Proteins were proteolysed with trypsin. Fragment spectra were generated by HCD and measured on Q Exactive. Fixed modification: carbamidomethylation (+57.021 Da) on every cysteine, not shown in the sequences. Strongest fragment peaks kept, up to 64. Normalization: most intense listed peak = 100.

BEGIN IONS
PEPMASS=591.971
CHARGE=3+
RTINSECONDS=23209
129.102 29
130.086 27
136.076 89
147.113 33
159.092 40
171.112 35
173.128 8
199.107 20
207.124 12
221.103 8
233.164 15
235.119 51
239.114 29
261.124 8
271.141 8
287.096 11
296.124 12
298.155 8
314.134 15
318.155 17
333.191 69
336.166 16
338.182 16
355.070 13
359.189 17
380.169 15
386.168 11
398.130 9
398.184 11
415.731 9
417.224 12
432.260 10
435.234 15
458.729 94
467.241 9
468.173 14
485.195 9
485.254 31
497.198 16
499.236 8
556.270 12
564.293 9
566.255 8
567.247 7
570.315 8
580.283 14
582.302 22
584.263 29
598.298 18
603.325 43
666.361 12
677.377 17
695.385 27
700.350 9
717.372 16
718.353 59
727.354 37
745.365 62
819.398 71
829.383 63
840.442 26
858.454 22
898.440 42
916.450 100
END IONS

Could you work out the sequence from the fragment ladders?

The precursor appears at m/z 591.971 with charge 3+; its neutral mass is 1772.891 Da.

y ions in order from the C-terminus, measured from water plus a proton (19.018):
y1 147.113: +128.095 = K
y2 333.191: +186.078 = W
y3 432.260: +99.069 = V
y5 603.325: +171.065 = a gap that may be G + N (this step gives no order)
y6 718.353: +115.028 = D
y7 819.398: +101.045 = T
y8 916.450: +97.052 = P
Beyond the last y ion, up to the whole peptide (MH+): 857.45 = a stretch that the mass alone does not identify

Stepping through the b ions from the N-terminus, beginning from a proton (1.007):
b2 261.124: +260.117 = a gap that may be L/I + M(+15.99), or P + Y (this step gives no order)
b3 398.184: +137.060 = H
b5 598.298: +200.114 = a gap that may be L/I + S, or T + V (this step gives no order)
b6 745.365: +147.067 = F
b7 858.454: +113.089 = L/I

Result: <260.117>H<200.114>FLPTD<171.065>VWK, incomplete where a mass is shown. L stands for leucine or isoleucine, which have the same mass.

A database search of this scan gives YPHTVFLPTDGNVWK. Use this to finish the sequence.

- YP: calculated 260.116, observed 260.117
- TV: calculated 200.116, observed 200.114
- GN: calculated 171.064, observed 171.065
The whole peptide comes to 1772.889 Da, against 1772.891 measured.

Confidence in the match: 99%
Assigned peaks:
129.102  y1-H2O
130.086  y1-NH3
136.076  Imm-Y
147.113  y1
159.092  Imm-W
171.112  PT-CO internal
199.107  PT internal
207.124  PH-CO internal
221.103  HT-H2O internal
235.119  PH internal
239.114  HT internal
261.124  b2
271.141  GNV internal
287.096  DGN internal
296.124  PTD-H2O internal
314.134  PTD internal
318.155  PHT-H2O internal
333.191  y2
336.166  PHT internal
338.182  HTV internal
380.169  b3-H2O
386.168  DGNV internal
398.184  b3
432.260  y3
435.234  PHTV internal
458.729  y8^2+
485.195  PTDGN internal
485.254  HTVF internal
580.283  b5-H2O
582.302  PHTVF internal
584.263  PTDGNV internal
598.298  b5
603.325  y5
695.385  PHTVFL internal
717.372  a6
718.353  y6
727.354  b6-H2O
745.365  b6
819.398  y7
840.442  b7-H2O
858.454  b7
898.440  y8-H2O
916.450  y8